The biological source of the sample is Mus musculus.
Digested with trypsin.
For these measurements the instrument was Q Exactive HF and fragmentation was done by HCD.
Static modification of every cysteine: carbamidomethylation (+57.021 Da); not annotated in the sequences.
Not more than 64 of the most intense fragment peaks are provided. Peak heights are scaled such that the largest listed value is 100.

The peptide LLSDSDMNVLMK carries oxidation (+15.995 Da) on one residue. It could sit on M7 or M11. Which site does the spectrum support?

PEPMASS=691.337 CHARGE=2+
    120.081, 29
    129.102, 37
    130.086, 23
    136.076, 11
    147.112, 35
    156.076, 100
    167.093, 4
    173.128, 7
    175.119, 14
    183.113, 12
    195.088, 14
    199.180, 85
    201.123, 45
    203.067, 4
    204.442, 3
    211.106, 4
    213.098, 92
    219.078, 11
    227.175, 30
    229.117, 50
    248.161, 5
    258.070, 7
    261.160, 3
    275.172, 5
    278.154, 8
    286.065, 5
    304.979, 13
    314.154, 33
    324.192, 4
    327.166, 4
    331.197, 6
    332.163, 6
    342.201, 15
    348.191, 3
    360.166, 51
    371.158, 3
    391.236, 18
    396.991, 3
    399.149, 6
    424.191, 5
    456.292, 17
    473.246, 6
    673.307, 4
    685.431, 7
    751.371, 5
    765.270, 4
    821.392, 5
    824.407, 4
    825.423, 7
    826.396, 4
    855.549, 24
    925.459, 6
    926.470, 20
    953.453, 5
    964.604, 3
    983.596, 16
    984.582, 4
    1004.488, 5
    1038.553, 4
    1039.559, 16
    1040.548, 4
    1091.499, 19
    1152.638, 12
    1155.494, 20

The modification sits at M7, so the peptide is LLSDSDM[Oxidation]NVLMK. The signal assigned to y2+ at 278.154 and y3+ at 391.236 is compatible with M7 and not with M11.

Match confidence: probable, 95%
Annotated peaks: 129.102 (y1-H2O+), 130.086 (y1-NH3+), 147.112 (y1+), 199.180 (a2+), 227.175 (b2+), 278.154 (y2+), 391.236 (y3+), 751.371 (y6+), 953.453 (y8+), 1091.499 (y10-CH4SO+), 1155.494 (y10+)